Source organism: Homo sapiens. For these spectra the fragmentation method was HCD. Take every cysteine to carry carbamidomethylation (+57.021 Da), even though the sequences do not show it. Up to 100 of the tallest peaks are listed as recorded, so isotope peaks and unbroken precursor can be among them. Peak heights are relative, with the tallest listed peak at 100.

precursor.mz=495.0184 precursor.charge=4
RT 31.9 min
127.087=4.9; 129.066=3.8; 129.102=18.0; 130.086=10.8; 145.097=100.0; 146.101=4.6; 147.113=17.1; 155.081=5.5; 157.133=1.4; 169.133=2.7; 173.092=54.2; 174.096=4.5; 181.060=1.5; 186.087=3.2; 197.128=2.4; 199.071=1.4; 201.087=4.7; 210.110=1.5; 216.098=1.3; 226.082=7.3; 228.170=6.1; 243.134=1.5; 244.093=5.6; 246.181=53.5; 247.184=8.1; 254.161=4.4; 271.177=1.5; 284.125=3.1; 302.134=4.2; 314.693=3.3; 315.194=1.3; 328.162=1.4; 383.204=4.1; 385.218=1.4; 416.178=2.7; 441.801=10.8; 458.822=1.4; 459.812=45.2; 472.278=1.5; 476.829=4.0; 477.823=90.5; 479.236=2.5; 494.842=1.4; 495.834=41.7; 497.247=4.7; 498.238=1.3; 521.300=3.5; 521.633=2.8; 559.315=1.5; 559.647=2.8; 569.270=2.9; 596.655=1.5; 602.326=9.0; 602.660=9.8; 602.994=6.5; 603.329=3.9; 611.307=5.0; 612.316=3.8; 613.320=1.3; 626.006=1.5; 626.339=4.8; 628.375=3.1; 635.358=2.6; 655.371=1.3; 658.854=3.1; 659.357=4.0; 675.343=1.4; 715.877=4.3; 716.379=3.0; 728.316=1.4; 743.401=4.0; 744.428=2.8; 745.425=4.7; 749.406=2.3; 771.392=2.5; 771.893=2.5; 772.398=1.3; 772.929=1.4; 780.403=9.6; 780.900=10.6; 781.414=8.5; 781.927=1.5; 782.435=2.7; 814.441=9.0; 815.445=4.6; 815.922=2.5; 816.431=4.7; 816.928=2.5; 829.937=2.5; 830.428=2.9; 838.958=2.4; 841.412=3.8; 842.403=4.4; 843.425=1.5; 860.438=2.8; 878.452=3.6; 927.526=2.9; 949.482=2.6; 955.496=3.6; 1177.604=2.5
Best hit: TAENPRPVGQLADRPEVK, probability 0.99
Error: +0.3 ppm
Explained intensity: 54%
Bonds covered: 11 of 17
Protein match: Reticulon-1 (RTN1, Q16799)
Precursor neutral mass: 1976.044 Da
Fragment annotation: y_1-H2O = 129.102; y_1-NH3 = 130.086; a_2 = 145.097; a_2 isotope = 146.101; y_1 = 147.113; b_2-H2O = 155.081; internal-PV-CO = 169.133; b_2 = 173.092; b_2 isotope = 174.096; internal-GQ = 186.087; internal-PV = 197.128; internal-AE = 201.087; internal-EN-CO = 216.098; internal-EN-H2O = 226.082; y_2-H2O = 228.170; internal-EN = 244.093; y_2 = 246.181; y_2 isotope = 247.184; internal-PR = 254.161; b_3-H2O = 284.125; b_3 = 302.134; y_5 2+ = 314.693; y_5 2+ isotope = 315.194; internal-RPE = 383.204; b_4 = 416.178; y_4 = 472.278; internal-ENPR = 497.247; y_14 3+ = 521.300; y_14 3+ isotope = 521.633; y_15 3+ = 559.315; y_15 3+ isotope = 559.647; y_16 3+ = 602.326; y_16 3+ isotope = 602.660; y_16 3+ 2nd isotope = 602.994; y_16 3+ 3rd isotope = 603.329; y_17 3+ = 626.006; y_5 = 628.375; internal-PRPVGQ = 635.358; b_13 2+ = 675.343; y_6 = 743.401; y_14-NH3 2+ = 772.929; y_7 = 814.441; y_7 isotope = 815.445; y_8 = 927.526